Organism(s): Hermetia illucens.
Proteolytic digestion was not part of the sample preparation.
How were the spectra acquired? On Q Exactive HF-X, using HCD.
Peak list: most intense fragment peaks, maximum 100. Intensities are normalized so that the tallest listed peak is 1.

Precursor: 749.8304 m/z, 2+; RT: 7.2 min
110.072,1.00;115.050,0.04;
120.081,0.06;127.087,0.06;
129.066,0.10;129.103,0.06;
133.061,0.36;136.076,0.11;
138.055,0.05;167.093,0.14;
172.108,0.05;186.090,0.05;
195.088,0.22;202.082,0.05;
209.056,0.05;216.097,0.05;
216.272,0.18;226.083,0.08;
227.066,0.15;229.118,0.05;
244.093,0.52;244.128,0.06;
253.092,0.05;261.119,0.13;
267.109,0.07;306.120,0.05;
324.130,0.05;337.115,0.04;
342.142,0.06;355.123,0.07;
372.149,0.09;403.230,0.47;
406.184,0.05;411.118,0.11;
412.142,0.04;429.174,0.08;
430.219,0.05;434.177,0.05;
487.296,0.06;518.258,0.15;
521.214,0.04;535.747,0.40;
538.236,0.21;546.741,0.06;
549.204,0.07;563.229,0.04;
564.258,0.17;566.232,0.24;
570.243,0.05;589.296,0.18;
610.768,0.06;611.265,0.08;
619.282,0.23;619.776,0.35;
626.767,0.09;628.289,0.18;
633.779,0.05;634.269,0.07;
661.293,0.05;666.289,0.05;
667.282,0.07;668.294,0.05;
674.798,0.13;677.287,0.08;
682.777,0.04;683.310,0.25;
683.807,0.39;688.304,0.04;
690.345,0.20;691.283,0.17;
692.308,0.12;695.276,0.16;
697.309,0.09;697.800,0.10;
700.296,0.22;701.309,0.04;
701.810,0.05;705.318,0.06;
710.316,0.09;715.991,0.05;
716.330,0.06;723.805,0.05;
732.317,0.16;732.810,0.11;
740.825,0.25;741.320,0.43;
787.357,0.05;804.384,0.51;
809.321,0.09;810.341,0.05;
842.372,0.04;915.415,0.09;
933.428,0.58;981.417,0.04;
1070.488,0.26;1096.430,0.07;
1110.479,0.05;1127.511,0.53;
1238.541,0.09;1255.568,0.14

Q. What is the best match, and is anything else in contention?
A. DQQGHENTADREV - near certain

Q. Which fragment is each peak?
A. imm(H) (110.072), int GH-CO (167.093), int GH (195.088), a2 (216.097), b2-H2O (226.083), b2-NH3 (227.066), y2-H2O (229.118), b2 (244.093), int HE (267.109), int GHE-H2O (306.120), int GHE (324.130), b3-NH3 (355.123), b3 (372.149), y3 (403.230), b4-NH3 (412.142), b4 (429.174), y4 (518.258), y9++ (535.747), a5 (538.236), b5-NH3 (549.204), y10++ (564.258), b5 (566.232), y5 (589.296), y11-H2O++ (619.282), y11-NH3++ (619.776), b11++ (626.767), y11++ (628.289), a6 (667.282), b12-NH3++ (682.777), y12-H2O++ (683.310), y12-NH3++ (683.807), y6 (690.345), b6 (695.276), precursor-H2O++ (740.825), precursor-NH3++ (741.320), y7-NH3 (787.357), y7 (804.384), b7 (809.321), y8-H2O (915.415), y8 (933.428), y9 (1070.488), b10 (1096.430), y10-NH3 (1110.479), y10 (1127.511), y11-NH3 (1238.541), y11 (1255.568)

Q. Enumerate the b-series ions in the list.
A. b2, b3, b4, b5, b6, b7, b10 and b11.

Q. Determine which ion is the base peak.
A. m/z 110.072 is assigned as imm(H), that is, the immonium ion of histidine.

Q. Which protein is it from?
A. Uncharacterized protein (HERILL_LOCUS140, A0A7R8UA42), residues 40 to 52.

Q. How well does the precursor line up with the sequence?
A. With a calculated m/z of 749.8295, the error comes to +1.2 ppm.